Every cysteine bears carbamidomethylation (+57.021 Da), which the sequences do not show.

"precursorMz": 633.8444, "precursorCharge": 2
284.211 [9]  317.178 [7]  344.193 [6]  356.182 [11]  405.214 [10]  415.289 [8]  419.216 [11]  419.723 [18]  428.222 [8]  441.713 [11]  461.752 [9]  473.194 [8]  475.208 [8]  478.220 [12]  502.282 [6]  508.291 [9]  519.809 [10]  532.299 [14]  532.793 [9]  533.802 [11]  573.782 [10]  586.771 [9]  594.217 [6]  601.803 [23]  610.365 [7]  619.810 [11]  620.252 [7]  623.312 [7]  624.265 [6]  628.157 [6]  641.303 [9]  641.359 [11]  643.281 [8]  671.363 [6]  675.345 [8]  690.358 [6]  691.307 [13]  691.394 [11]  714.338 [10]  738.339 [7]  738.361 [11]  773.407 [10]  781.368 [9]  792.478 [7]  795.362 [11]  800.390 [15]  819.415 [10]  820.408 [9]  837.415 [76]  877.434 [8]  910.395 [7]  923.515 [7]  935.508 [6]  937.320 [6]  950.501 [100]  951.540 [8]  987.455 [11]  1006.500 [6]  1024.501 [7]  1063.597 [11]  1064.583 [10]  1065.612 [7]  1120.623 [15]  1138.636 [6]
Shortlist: {"KHVGGSGDVIIGQ": 0.90}
Modifications: none; Chemical formula: C54H91N17O18; Theoretical neutral mass: 1265.6728 Da; Intensity explained: 35%; Backbone bonds with an ion: 5 of 12; Species: Caulobacter vibrioides; Neutral mass: 1265.674 Da
Annotation:
317.178	y3
738.361	b8
837.415	b9
419.216	b9²⁺
950.501	b10
1063.597	b11
532.299	b11²⁺
1120.623	b12
819.415	b9-H2O
820.408	b9-NH3

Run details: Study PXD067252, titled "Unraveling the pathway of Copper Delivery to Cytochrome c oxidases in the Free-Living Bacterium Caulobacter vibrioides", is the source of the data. The sample was taken from Caulobacter vibrioides NA1000. Sample details: strain: NA1000; material: whole cells. The protease used was trypsin. Spectra were acquired on timsTOF Pro.